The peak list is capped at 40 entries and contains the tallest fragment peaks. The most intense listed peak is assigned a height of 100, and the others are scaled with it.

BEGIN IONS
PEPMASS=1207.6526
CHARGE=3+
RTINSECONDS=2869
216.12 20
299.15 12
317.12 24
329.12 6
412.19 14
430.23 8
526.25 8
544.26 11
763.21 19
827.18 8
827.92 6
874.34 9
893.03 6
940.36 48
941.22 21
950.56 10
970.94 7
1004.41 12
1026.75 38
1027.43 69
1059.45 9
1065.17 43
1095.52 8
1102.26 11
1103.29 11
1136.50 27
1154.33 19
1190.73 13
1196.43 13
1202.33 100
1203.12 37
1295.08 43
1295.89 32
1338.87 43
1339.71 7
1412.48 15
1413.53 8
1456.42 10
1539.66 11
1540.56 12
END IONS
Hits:
1. SQTLNPASFSPLATQAKPEKPSTLQRPQETVIR: good
Modifications: none; Molecular formula: C158H262N46O51; Calculated mass: 3619.9322 Da; Precursor mass error: +1.0 ppm; Explained intensity: 38%; Bond coverage: 11 of 32; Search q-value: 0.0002; Order taken from the database: S1-Q2, P6-A7, S8-S10, P11-A13, T14-A16, P18-E19, P21-R33
Matched peaks: 940.36 -> y16(2+), 1295.08 -> y23(2+), 1026.75 -> y28(3+), 317.12 -> b3, 216.12 -> b2, 1154.33 -> y20(2+), 763.21 -> y13(2+), 412.19 -> b4-H2O, 299.15 -> b3-H2O, 1004.41 -> y17(2+), 544.26 -> b5, 1539.66 -> y28(2+), 1102.26 -> y30(3+), 430.23 -> b4, 827.18 -> y14(2+), 526.25 -> b5-H2O, 970.94 -> y26(3+)

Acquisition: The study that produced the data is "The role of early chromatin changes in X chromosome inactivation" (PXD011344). The sample was obtained from Mus musculus. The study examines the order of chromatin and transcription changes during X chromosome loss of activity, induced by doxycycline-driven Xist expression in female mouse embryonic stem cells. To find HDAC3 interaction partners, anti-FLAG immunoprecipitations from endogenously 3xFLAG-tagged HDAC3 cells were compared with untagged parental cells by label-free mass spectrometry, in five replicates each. Sample conditions: strain: TX1072 female embryonic stem cell line or derived clone; material: embryonic stem cell nuclear extract; extract: anti-FLAG immunoprecipitation, on-bead digest. Digest: trypsin. Fragmentation by HCD; spectra measured on Orbitrap Fusion. Fragment masses are of low resolution, good to about 0.5 m/z.